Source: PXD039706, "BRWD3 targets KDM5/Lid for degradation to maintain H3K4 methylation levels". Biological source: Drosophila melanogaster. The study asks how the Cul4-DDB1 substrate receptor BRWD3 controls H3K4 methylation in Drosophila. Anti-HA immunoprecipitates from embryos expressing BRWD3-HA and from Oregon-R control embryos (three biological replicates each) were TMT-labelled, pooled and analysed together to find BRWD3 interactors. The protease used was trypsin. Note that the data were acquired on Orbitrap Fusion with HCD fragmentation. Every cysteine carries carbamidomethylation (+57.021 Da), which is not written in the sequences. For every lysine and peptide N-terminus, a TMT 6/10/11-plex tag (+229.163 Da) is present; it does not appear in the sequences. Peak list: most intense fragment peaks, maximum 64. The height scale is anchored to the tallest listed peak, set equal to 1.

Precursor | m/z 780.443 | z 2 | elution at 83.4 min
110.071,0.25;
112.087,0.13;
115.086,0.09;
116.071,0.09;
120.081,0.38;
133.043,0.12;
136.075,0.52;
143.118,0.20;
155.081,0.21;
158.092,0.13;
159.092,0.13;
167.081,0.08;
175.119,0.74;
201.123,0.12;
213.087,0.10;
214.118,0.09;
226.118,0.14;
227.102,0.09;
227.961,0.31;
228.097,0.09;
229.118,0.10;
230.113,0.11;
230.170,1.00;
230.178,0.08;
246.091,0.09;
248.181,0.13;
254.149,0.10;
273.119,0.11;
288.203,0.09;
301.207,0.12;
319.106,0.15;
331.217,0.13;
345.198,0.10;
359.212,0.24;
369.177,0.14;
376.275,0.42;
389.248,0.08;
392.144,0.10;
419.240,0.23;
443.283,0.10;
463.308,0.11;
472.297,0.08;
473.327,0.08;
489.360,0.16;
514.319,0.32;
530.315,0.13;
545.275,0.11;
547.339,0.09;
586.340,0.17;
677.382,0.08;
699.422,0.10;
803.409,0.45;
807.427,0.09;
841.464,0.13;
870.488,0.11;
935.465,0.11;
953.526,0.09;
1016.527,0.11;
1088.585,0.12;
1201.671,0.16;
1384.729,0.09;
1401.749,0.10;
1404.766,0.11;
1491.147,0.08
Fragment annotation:
  175.119 y1
  1088.585 y10
  1201.671 y11
  359.212 b1
  472.297 b2
  586.340 b3
  699.422 b4
  870.488 b6
  158.092 y1-NH3
  953.526 b7-H2O
  331.217 a1
  112.087 immonium R-NH3
  230.170 cleaved tag
Top hit: EININGTIAVMR (99%)
PTMs: only the fixed ones | Elemental formula: C64[13C]4H119N18[15N]O20S | Monoisotopic mass: 1558.8704 Da | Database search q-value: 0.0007 | Species: Drosophila melanogaster | Precursor neutral mass: 1558.871 Da | Residues whose order the peaks leave open: N5-G6, T7-M11